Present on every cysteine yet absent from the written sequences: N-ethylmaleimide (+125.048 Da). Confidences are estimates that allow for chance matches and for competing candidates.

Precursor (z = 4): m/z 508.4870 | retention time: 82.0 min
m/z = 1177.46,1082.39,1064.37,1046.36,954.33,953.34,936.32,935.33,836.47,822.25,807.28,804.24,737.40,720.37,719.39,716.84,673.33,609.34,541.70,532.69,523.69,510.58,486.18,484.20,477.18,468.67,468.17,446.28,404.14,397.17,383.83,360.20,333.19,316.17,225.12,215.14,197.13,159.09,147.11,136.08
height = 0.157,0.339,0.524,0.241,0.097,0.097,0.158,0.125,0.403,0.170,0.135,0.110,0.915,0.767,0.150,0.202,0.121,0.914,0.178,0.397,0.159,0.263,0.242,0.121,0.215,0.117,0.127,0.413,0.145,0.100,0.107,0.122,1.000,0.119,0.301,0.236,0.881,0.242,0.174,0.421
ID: ELGDSPSDEQIVQYIWK plus an aluminium ion in place of three protons (+23.958 Da), site not determined
Chance of being right: 0.90
Competing matches: none
Precursor neutral mass: 2029.919 Da
Assignments:
147.11	y1 +K
333.19	y2 +W
446.28	y3 +I
609.34	y4 +Y
737.40	y5 +Q
836.47	y6 +V
673.33	y10++
716.84	y11++ +S
954.33	b9
1082.39	b10 +Q
316.17	y2-NH3
720.37	y5-NH3
225.12	b2-H2O
397.17	b4-H2O
484.20	b5-H2O
936.32	b9-H2O
1064.37	b10-H2O
1177.46	b11-H2O
215.14	a2
136.08	immonium Y
159.09	immonium W

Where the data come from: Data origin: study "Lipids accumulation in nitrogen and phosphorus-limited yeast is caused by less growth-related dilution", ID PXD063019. Species in the dataset: Yarrowia lipolytica and Rhodotorula toruloides. The sample: strain: IFO0880; material: cells; method: label-free data-dependent acquisition, Orbitrap Fusion Lumos. Enzymatic digestion was performed using trypsin. The data were collected using HCD fragmentation.